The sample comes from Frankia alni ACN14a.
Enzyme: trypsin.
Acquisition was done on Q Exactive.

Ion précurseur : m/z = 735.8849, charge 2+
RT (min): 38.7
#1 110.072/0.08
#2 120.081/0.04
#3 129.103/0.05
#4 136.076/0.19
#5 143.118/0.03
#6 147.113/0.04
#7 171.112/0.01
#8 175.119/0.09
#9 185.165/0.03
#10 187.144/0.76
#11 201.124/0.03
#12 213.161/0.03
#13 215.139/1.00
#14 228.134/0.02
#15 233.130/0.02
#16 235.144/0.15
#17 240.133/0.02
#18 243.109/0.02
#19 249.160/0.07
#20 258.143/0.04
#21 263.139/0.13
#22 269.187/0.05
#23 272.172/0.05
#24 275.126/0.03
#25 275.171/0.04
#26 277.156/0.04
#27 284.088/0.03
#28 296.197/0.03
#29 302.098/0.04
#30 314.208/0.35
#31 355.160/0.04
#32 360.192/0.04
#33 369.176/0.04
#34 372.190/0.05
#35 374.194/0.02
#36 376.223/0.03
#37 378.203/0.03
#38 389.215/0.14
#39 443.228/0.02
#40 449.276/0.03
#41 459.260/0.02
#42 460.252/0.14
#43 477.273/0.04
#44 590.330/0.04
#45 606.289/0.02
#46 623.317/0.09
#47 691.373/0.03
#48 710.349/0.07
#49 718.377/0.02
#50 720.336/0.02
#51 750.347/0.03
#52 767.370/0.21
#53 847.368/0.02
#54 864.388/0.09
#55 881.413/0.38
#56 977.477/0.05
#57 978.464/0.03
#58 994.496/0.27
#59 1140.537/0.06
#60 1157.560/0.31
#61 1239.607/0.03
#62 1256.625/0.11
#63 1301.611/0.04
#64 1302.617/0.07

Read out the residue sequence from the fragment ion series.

Precursor m/z = 735.8849, charge = 2+, neutral mass = 1469.755 Da.

y series, read from the C-terminus, beginning at water plus a proton (19.018):
y1 147.113: +128.095 = K
y2 275.171: +128.058 = Q
y3 389.215: +114.044 = N
y4 460.252: +71.037 = A
y5 623.317: +163.065 = Y
y6 710.349: +87.032 = S
y7 767.370: +57.021 = G
y8 881.413: +114.043 = N
y9 994.496: +113.083 = L/I
y10 1157.560: +163.064 = Y
y11 1256.625: +99.065 = V
Spacing between the final y ion and MH+: 214.14 = a gap (could be L/I + T, in either order)

b-ion ladder, read starting at the N-terminus, from a single proton (1.007):
b2 215.139: +214.132 = a gap (could be L/I + T, in either order)
b3 314.208: +99.069 = V
b4 477.273: +163.065 = Y

From these steps alone: (214.132 Da)VYLNGSYANQK. Any L could be I.

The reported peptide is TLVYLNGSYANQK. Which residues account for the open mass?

The gap of 214.132 is TL, calculated 214.132.
Its calculated mass is 1469.751 Da, and the precursor gives 1469.755.

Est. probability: 99%
Assignments: 129.10 -> y1-H2O; 136.08 -> imm Y; 147.11 -> y1; 185.17 -> int. LV-CO; 187.14 -> a2; 213.16 -> int. LV; 215.14 -> b2; 228.13 -> int. LN; 235.14 -> int. VY-CO; 243.11 -> int. NQ; 249.16 -> int. YL-CO; 258.14 -> y2-NH3; 263.14 -> int. VY; 275.17 -> y2; 277.16 -> int. YL; 296.20 -> b3-H2O; 314.21 -> b3; 372.19 -> y3-NH3; 376.22 -> int. LVY; 389.22 -> y3; 443.23 -> y4-NH3; 449.28 -> a4; 459.26 -> b4-H2O; 460.25 -> y4; 477.27 -> b4; 606.29 -> y5-NH3; 623.32 -> y5; 710.35 -> y6; 750.35 -> y7-NH3; 767.37 -> y7; 864.39 -> y8-NH3; 881.41 -> y8; 977.48 -> y9-NH3; 994.50 -> y9; 1140.54 -> y10-NH3; 1157.56 -> y10; 1239.61 -> y11-NH3; 1256.63 -> y11